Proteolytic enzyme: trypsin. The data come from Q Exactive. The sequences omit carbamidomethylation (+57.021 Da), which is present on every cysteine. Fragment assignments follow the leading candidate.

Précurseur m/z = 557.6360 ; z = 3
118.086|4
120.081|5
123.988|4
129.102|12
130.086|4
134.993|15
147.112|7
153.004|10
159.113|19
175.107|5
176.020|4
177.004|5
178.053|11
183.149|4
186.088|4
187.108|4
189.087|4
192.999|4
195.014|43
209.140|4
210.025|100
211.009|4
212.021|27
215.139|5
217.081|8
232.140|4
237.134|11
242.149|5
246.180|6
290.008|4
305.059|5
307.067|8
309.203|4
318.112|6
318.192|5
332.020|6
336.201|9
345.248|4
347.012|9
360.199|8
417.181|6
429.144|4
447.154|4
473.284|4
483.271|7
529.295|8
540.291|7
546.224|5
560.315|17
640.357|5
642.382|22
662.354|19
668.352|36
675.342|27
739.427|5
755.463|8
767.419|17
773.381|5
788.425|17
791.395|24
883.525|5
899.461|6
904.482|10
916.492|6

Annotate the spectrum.
y1+ +K 147.11
y2+ +V 246.18
y3+ +V 345.25
y6+ +GME 662.35
y7+ +E 791.40
y8+ +I 904.48
b2+ +HV 237.13
b3+ +V 336.20
b4+ +F 483.27
b5+ +G 540.29
b6+ +Q 668.35
b7+ +V 767.42
y1-H2O+ 129.10
y1-NH3+ 130.09
y7-H2O+ 773.38
b3-H2O+ 318.19
a2+ 209.14
a6+ 640.36
a7+ 739.43
int EGM 318.11
int GMEV 417.18
int EGME 447.15
imm. F 120.08

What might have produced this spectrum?
HVVFGQVIEGMEVVK - 99%

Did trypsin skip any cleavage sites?
No site was missed.